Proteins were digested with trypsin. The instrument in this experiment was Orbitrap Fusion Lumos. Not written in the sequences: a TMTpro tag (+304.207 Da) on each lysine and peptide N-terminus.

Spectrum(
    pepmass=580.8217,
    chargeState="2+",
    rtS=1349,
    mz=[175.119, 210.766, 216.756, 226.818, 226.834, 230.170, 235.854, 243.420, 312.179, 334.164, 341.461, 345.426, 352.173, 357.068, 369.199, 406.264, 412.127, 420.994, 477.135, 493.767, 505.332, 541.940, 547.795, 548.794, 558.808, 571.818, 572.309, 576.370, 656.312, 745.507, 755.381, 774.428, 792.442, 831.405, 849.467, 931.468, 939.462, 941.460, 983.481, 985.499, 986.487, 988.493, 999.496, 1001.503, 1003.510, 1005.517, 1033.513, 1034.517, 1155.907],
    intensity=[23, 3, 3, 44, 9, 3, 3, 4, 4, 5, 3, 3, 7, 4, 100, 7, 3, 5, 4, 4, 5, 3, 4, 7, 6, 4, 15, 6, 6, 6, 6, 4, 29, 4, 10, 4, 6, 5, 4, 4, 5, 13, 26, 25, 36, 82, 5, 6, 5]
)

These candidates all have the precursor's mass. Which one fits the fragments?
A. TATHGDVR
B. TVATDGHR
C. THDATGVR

Chosen: B (TVATDGHR).

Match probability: 99%
Annotated peaks: [(369.199, "y3"), (792.442, "b5"), (175.119, "y1"), (572.309, "prec-NH3++"), (849.467, "b6"), (406.264, "b1"), (352.173, "y3-NH3"), (576.370, "b3"), (755.381, "y7"), (656.312, "y6"), (505.332, "b2"), (312.179, "y2"), (774.428, "b5-H2O"), (493.767, "b7++"), (571.818, "prec-H2O++")]